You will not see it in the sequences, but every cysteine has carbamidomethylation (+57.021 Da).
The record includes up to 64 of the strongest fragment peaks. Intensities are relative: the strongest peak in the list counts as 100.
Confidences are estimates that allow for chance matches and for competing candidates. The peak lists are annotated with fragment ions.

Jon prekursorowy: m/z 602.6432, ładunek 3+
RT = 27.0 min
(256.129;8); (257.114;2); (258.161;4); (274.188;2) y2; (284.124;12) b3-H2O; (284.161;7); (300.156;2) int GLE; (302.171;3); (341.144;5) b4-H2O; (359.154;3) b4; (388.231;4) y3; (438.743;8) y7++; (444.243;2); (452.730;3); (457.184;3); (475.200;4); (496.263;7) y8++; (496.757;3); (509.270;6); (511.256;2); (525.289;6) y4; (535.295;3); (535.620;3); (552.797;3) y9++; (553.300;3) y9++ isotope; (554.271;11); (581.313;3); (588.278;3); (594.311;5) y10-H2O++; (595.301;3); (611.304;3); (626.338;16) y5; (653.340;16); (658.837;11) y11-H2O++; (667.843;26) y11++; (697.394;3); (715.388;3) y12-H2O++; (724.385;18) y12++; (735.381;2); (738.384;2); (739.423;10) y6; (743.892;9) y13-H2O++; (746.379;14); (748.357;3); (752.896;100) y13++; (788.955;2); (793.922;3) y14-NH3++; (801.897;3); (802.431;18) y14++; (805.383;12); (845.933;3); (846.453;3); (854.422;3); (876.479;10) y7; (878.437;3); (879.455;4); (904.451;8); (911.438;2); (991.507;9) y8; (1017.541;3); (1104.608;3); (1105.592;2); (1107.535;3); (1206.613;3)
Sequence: N(+0.98)SVGLETLDHLTHNVR, probability 0.98
Molecular formula: C76H124N24O27 | Backbone bonds with an ion: 12 of 15 | Observed mass: 1804.908 Da | Order taken from the database: N1-S2, E6-T7, V15-R16

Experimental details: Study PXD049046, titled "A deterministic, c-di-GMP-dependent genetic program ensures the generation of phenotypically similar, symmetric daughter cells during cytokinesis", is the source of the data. Species sampled: Myxococcus xanthus. The sample: material: cells; treatment: biotin 100 µM and cephalexin 35 µg/ml; time: 4 h; medium: 1% CTT liquid medium; extract: streptavidin enrichment of biotinylated proteins, on-bead tryptic digest. The protein sample was treated with trypsin for digestion. Mass spectrometer Orbitrap Exploris 480, fragmentation HCD.